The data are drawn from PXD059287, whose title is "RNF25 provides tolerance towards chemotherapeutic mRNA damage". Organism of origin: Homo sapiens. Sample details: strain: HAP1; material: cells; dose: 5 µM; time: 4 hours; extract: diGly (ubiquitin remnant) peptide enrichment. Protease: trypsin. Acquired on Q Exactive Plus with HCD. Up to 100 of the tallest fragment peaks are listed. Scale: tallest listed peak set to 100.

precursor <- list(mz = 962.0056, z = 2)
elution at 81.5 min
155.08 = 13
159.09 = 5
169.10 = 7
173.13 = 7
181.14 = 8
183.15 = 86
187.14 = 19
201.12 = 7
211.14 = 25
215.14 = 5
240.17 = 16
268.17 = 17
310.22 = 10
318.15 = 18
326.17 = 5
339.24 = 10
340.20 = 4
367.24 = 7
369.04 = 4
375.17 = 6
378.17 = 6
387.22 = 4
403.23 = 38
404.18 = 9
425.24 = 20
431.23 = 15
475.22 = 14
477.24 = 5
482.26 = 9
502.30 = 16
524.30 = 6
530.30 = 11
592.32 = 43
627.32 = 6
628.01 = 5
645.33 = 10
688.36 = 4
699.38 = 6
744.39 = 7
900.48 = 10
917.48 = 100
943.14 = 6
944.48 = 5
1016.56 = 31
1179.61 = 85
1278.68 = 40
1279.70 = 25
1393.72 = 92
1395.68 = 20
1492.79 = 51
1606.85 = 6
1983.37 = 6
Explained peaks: y1 (181.14), y4 (592.32), y7 (917.48), y8 (1016.56), y9 (1179.61), y10 (1278.68), y11 (1393.72), y12 (1492.79), b3 (318.15), b4 (431.23), b5 (530.30), b6 (645.33), b7 (744.39), y11-H2O 2+ (688.36), b6-H2O (627.32), a4 (403.23), a5 (502.30), int GP (155.08), int PI-CO (183.15), int PI (211.14), int GPI (268.17), int PIV (310.22), int PLD (326.17), int GPIV (367.24), int DVY (378.17), int PIVD (425.24), int VDVY (477.24)
What it could be:
- YGPIVDVYVPLDFYTR[Label:13C(6)] - 0.99
Precursor mass error: +2.3 ppm; Backbone bonds with an ion: 9 of 15; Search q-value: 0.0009; Taxon: Homo sapiens; Observed mass: 1921.997 Da